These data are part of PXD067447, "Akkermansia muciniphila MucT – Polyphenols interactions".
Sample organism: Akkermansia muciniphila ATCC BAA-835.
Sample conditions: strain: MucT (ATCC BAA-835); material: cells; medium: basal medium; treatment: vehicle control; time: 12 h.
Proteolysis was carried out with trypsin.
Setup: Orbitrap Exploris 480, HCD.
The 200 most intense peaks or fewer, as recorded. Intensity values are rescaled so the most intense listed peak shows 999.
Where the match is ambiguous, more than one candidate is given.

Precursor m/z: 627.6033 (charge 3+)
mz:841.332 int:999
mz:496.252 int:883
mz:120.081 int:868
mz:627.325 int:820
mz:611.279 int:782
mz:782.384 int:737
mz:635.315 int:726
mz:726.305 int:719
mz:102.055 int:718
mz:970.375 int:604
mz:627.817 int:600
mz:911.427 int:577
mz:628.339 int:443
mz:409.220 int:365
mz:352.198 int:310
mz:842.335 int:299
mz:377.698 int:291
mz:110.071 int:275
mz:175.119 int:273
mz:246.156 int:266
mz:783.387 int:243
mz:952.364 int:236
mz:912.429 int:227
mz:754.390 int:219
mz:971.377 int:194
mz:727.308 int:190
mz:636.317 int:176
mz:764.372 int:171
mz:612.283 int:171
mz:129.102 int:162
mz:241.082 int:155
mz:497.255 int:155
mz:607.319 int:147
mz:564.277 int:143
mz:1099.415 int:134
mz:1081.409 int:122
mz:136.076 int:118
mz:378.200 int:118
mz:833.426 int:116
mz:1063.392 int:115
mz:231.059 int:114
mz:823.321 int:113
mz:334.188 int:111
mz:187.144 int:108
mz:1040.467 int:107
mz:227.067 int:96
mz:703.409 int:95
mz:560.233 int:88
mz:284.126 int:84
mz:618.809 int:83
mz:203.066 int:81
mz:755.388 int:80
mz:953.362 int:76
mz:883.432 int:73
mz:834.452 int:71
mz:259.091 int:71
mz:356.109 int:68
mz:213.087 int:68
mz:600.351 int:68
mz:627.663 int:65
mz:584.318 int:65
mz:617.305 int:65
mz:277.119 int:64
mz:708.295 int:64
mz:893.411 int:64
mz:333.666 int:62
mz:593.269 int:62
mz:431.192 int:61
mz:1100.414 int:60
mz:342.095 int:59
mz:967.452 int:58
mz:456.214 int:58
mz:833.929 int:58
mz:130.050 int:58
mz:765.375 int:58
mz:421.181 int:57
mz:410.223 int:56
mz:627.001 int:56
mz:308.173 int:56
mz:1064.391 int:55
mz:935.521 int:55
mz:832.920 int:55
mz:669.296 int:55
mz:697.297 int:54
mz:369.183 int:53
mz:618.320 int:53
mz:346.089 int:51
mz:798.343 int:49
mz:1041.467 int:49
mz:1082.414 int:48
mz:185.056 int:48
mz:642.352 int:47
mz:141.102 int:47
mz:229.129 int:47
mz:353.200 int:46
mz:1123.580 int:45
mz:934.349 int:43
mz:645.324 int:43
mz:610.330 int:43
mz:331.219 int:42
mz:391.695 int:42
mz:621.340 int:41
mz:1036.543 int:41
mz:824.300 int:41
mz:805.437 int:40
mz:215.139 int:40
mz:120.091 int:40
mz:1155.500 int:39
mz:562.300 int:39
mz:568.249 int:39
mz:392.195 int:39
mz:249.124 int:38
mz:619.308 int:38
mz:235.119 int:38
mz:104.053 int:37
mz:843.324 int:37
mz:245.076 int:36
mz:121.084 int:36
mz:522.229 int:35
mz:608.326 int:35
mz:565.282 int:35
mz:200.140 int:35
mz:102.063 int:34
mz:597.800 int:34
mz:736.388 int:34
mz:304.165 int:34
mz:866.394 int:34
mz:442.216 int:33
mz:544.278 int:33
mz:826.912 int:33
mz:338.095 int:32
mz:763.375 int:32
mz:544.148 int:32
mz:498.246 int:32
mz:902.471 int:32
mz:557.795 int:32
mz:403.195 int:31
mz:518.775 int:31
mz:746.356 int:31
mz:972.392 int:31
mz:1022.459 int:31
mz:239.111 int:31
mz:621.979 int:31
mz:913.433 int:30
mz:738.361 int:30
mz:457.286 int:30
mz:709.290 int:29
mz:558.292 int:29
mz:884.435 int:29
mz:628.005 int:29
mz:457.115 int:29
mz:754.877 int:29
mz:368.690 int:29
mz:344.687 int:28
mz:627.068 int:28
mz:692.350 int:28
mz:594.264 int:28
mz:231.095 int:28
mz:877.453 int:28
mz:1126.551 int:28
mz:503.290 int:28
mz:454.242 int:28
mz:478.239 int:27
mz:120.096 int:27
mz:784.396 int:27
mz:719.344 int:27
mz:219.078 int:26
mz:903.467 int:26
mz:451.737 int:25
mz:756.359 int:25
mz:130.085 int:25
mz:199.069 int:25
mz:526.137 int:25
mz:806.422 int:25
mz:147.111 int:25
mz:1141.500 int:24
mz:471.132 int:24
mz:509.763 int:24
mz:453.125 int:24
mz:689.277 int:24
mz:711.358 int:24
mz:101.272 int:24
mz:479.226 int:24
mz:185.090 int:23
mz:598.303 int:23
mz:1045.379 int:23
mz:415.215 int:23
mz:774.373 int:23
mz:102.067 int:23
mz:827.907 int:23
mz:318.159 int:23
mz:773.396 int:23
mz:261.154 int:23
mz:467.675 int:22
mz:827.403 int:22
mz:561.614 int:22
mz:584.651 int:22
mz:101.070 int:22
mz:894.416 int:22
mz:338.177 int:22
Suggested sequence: LTHPDAFEEDDDSYAR (near certain, 99%)
Modified residues: none
Formula: C80H113N21O32
Calculated monoisotopic mass: 1879.7861 Da
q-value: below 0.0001
Source protein: Peptide deformylase (def, B2UMC6)
Location: 188-203
Species: Akkermansia muciniphila
Observed mass: 1879.788 Da
Peaks accounted for:
- 102.055: imm. E
- 110.071: imm. H
- 120.081: imm. F
- 121.084: imm. F M+1
- 136.076: imm. Y
- 175.119: y1
- 185.056: internal DS-H2O
- 185.090: internal PD-CO
- 187.144: a2
- 203.066: internal DS
- 213.087: internal PD
- 215.139: b2
- 227.067: internal ED-H2O
- 229.129: y2-NH3
- 231.059: internal DD
- 235.119: internal HP
- 241.082: internal EE-H2O
- 245.076: internal ED
- 246.156: y2
- 249.124: internal FE-CO
- 259.091: internal EE
- 277.119: internal FE
- 284.126: internal PDA
- 318.159: b6^2
- 334.188: b3-H2O
- 346.089: internal DDD
- 352.198: b3
- 353.200: b3 M+1
- 391.695: b7^2
- 392.195: b7^2 M+1
- 409.220: y3
- 410.223: y3 M+1
- 421.181: internal HPDA
- 431.192: internal PDAF
- 456.214: b8^2
- 478.239: y4-H2O
- 479.226: y4-NH3
- 496.252: y4
- 497.255: y4 M+1
- 560.233: internal PDAFE
- 564.277: b5
- 565.282: b5 M+1
- 593.269: y5-H2O
- 607.319: a6
- 608.326: a6 M+1
- 611.279: y5
- 612.283: y5 M+1
- 617.305: b6-H2O
- 635.315: b6
- 636.317: b6 M+1
- 689.277: internal PDAFEE
- 708.295: y6-H2O
- 726.305: y6
- 727.308: y6 M+1
- 754.390: a7
- 755.388: a7 M+1
- 764.372: b7-H2O
- 765.375: b7-H2O M+1
- 782.384: b7
- 783.387: b7 M+1
- 784.396: b7 M+2
- 823.321: y7-H2O
- 824.300: y7-NH3
- 841.332: y7
- 842.335: y7 M+1
- 883.432: a8
- 884.435: a8 M+1
- 893.411: b8-H2O
- 894.416: b8-H2O M+1
- 911.427: b8
- 912.429: b8 M+1
- 913.433: b8 M+2
- 952.364: y8-H2O
- 953.362: y8-H2O M+1
- 970.375: y8
- 971.377: y8 M+1
- 1022.459: b9-H2O
- 1040.467: b9
- 1041.467: b9 M+1
- 1081.409: y9-H2O
- 1082.414: y9-H2O M+1
- 1099.415: y9
- 1100.414: y9 M+1
- 1155.500: b10